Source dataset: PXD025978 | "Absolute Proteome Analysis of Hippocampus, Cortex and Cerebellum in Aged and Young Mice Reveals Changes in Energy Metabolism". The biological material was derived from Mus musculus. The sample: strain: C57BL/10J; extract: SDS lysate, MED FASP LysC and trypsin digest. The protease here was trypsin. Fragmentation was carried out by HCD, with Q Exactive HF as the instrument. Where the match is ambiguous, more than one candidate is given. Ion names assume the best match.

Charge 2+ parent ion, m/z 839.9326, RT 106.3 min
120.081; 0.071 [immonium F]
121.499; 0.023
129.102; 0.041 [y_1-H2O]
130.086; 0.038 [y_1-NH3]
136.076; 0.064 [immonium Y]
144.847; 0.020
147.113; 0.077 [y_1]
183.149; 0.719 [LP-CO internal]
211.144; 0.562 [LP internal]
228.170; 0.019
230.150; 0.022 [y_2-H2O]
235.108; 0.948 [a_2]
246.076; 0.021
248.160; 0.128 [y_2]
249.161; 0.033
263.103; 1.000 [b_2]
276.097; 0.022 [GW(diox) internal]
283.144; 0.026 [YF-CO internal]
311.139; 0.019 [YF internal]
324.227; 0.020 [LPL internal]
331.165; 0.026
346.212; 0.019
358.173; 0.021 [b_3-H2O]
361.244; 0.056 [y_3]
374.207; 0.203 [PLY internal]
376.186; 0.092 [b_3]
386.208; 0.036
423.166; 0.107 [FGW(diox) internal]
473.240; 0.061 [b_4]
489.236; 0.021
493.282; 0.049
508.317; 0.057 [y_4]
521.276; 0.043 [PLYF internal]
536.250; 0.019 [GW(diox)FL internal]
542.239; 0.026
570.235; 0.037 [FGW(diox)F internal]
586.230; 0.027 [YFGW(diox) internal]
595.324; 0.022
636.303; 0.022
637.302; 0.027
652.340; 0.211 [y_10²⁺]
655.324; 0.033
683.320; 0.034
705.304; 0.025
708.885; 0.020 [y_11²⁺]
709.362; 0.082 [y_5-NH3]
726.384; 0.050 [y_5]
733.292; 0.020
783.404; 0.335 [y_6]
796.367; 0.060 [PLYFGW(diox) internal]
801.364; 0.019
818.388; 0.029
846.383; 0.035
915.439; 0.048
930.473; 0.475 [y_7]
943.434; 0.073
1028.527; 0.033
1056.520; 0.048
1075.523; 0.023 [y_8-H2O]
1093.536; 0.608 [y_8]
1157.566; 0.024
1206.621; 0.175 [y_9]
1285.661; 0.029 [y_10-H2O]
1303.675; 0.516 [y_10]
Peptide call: DFLPLYFGW(diox)FLTK 0.90
Molecular formula: C86H115N15O20; Monoisotopic mass: 1677.8443 Da; Explained intensity: 90%; Backbone bonds with an ion: 11 of 12; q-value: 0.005; Protein: 2',3'-cyclic-nucleotide 3'-phosphodiesterase (Cnp, P16330); Position in protein: 183-195; Species: Mus musculus